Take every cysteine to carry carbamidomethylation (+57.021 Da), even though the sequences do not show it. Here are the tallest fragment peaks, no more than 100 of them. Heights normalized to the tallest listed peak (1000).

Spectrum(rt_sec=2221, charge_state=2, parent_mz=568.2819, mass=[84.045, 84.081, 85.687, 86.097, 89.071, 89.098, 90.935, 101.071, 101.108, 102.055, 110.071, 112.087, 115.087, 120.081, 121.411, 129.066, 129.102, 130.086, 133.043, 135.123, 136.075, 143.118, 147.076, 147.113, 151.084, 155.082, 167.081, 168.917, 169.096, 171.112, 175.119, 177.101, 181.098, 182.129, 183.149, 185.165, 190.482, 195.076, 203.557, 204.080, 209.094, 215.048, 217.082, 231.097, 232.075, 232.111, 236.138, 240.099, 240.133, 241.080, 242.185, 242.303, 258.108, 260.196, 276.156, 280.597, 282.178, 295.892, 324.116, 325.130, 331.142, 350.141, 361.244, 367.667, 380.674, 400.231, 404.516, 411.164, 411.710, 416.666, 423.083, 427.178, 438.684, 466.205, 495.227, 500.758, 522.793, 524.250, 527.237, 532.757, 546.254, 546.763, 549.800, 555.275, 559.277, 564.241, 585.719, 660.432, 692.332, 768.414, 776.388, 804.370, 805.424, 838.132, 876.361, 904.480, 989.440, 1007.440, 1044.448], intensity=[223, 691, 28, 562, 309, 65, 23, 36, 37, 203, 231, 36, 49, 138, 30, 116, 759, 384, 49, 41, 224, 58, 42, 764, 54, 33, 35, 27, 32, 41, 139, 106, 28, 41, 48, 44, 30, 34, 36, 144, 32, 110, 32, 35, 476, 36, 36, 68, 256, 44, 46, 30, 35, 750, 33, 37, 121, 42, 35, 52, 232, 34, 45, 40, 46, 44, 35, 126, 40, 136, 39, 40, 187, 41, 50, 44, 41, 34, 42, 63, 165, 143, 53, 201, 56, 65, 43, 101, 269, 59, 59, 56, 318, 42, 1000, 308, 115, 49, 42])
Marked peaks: [(147.113, "y1"), (260.196, "y2"), (555.275, "y5"), (692.332, "y6"), (904.480, "y8"), (532.757, "y9^2"), (232.075, "b2"), (331.142, "b3"), (876.361, "b8"), (438.684, "b8^2"), (989.440, "b9"), (495.227, "b9^2"), (129.102, "y1-H2O"), (130.086, "y1-NH3"), (242.185, "y2-H2O"), (524.250, "y9-NH3^2"), (204.080, "a2"), (559.277, "precursor-H2O^2"), (84.081, "immonium K-NH3"), (86.097, "immonium L/I"), (101.108, "immonium K"), (110.071, "immonium H"), (133.043, "immonium C(cam)")]
Possible peptides:
* ACVIHGTDLK with a sodium ion in place of a proton (+21.982 Da) (unlocalised), probability 90%
Source protein: Sodium/potassium-transporting ATPase subunit alpha-3 (Atp1a3, Q6PIC6); Position in protein: 652-661; Organism: Mus musculus; Neutral mass: 1134.549 Da

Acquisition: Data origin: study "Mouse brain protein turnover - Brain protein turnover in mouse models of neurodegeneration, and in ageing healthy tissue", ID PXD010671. Species of origin: Mus musculus. Peptides were produced with trypsin as the protease. Spectra were recorded on Q Exactive using HCD fragmentation.